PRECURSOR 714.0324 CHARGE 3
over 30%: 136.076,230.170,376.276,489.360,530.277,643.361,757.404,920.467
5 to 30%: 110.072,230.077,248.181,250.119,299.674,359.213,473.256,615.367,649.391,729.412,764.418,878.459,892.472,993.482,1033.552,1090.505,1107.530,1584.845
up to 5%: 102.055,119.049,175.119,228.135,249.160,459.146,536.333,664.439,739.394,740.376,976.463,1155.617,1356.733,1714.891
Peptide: (+229.16)-ENGINYINDNDC(+57.02)LK(+229.16) - 99%
PTMs: a TMT 6/10/11-plex tag on the N-terminus, carbamidomethylation on C12 and a TMT 6/10/11-plex tag on K14 | Molecular formula: C85[13C]8H148N22[15N]2O31S | Theoretical neutral mass: 2139.0672 Da | Precursor error: +3.8 ppm | Bond coverage: 13 of 13 | Order not shown by the fragments: none
Annotation:
- 102.055: imm. E
- 136.076: imm. Y
- 228.135: IN internal
- 230.077: ND internal
- 230.170: tag ion
- 359.213: b1
- 376.276: y1
- 459.146: NDND internal
- 473.256: b2
- 489.360: y2
- 530.277: b3
- 615.367: a4
- 643.361: b4
- 649.391: y3
- 729.412: a5
- 739.394: b5-H2O
- 740.376: b5-NH3
- 757.404: b5
- 764.418: y4
- 878.459: y5
- 892.472: a6
- 920.467: b6
- 976.463: y6-NH3
- 993.482: y6
- 1033.552: b7
- 1090.505: y7-NH3
- 1107.530: y7

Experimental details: Sampled organism(s): Staphylococcus aureus. Conditions of this sample: tmt mix: ticagrelor doses and temperatures (2D thermal proteome profiling). The digesting enzyme was trypsin. Analysis was carried out on Q Exactive.